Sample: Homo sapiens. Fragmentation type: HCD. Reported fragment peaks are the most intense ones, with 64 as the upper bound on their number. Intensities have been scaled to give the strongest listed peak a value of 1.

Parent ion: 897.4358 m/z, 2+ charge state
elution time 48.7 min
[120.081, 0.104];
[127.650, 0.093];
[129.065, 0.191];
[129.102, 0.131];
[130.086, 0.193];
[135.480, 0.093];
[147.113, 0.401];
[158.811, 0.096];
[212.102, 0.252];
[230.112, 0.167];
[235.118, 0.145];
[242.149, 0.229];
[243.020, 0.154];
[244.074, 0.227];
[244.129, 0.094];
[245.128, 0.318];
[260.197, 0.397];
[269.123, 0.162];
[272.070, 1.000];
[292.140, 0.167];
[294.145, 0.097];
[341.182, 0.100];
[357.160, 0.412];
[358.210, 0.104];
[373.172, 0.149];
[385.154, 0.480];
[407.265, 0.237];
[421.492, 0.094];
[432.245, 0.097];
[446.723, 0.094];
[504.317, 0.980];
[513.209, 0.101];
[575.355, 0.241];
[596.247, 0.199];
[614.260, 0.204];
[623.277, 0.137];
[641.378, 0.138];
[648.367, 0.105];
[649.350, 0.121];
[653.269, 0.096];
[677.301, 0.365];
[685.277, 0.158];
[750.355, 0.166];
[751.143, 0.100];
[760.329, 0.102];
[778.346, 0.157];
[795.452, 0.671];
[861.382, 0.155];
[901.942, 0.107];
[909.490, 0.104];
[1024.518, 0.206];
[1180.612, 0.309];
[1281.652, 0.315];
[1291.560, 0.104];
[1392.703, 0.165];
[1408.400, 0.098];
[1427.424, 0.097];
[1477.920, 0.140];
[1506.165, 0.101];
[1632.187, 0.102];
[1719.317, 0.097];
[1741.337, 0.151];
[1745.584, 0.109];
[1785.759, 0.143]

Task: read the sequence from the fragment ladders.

The 2+ precursor at m/z 897.4358 corresponds to a neutral mass of 1792.857 Da.

From a start of water plus a proton (19.018), the y ions read from the C-terminal end:
y1 147.113: +128.095 = K
y2 260.197: +113.084 = L/I
y3 407.265: +147.068 = F
y4 504.317: +97.052 = P
y5 641.378: +137.061 = H
y7 795.452: +154.074 = tentatively G + P, order unknown
y8 909.490: +114.038 = N
y9 1024.518: +115.028 = D
y(n) 1180.612: +156.094 = tentatively R, or G + V, order unknown
y(n) 1281.652: +101.040 = T
Difference between MH+ and the last y ion: 512.21 = a stretch that the mass alone does not identify

For the b series, read from the N-terminus and start from a proton (1.007):
b(n) 272.070: +271.063 = a stretch that the mass alone does not identify
b(n) 385.154: +113.084 = L/I
b(n) 513.209: +128.055 = Q
b(n) 614.260: +101.051 = T

So far the sequence reads <gap 271.063>LQT<gap 156.094>DN<gap 154.074>HPFLK, with masses in place of the unread parts. Mass does not tell L from I, so L stands for either.

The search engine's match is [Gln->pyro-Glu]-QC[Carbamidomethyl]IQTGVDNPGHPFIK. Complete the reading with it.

[Gln->pyro-Glu]-QC[Carbamidomethyl] weighs 271.063, for the gap of 271.063.
GV weighs 156.090, for the gap of 156.094.
PG weighs 154.074, for the gap of 154.074.
Its calculated mass is 1792.857 Da, and the precursor gives 1792.857.

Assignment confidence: almost certain
Peak annotations: 272.070 (b2); 504.317 (y4); 795.452 (y7); 385.154 (b3); 357.160 (a3); 147.113 (y1); 260.197 (y2); 245.128 (internal PF); 1281.652 (y12); 1180.612 (y11); 212.102 (internal NP); 407.265 (y3); 242.149 (internal IQ); 244.074 (a2); 1024.518 (y9); 614.260 (b5); 596.247 (b5-18); 130.086 (y1-17); 292.140 (internal PGH); 230.112 (internal QT); 1392.703 (y13-17); 269.123 (internal NPG); 373.172 (internal TGVD); 235.118 (internal HP); 641.378 (y5); 129.102 (y1-18); 649.350 (internal PGHPFI); 909.490 (y8); 120.081 (imm. F); 358.210 (internal PFI); 513.209 (b4); 653.269 (b6-18)